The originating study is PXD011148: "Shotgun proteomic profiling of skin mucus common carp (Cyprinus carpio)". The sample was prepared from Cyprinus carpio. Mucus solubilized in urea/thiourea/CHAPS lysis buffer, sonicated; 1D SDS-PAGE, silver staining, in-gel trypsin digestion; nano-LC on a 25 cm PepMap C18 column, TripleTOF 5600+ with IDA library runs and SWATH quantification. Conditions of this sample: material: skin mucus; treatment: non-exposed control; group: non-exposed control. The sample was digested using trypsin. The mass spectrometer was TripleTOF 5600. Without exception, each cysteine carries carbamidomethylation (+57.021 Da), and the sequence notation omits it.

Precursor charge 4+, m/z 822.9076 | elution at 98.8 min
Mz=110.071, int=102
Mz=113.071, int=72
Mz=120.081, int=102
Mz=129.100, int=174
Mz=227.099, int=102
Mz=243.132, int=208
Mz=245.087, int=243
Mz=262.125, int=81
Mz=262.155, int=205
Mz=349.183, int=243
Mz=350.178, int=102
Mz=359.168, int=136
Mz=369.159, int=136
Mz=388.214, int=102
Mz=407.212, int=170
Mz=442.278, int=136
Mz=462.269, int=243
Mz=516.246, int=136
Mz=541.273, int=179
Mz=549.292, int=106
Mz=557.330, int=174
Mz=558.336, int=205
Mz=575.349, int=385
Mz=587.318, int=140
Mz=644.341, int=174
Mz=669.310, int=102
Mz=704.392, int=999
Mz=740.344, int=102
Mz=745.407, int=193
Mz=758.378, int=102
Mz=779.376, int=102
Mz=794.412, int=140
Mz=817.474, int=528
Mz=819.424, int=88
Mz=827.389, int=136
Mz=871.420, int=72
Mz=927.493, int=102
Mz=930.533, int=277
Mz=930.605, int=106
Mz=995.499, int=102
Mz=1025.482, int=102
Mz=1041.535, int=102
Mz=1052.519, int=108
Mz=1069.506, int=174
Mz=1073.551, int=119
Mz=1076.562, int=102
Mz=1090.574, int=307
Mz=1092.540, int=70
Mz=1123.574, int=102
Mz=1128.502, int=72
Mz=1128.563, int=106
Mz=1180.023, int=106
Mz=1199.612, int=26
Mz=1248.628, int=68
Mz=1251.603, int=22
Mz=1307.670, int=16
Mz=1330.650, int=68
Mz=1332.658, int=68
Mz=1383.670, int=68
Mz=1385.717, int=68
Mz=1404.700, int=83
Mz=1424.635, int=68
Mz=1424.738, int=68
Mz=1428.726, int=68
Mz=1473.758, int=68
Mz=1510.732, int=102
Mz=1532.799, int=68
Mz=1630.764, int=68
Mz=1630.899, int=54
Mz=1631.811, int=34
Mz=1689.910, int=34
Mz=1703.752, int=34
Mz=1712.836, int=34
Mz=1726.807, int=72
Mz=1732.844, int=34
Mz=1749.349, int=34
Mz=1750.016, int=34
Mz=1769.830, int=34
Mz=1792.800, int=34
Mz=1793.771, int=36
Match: TPAHFDASELKEAISGAGTDEACLIEILSSR (0.90)
Mods: only the fixed ones
Backbone bonds with an ion: 12 of 30
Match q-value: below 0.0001
Measured neutral mass: 3287.601 Da
Ion assignments: 262.16: y2, 349.18: y3, 462.27: y4, 575.35: y5, 704.39: y6, 817.47: y7, 1090.57: y9, 669.31: b6, 740.34: b7, 1069.51: b10, 1510.73: b14, 1180.02: b23++, 557.33: y5-H2O, 1073.55: y9-NH3, 516.25: CLIE internal, 110.07: immonium H, 120.08: immonium F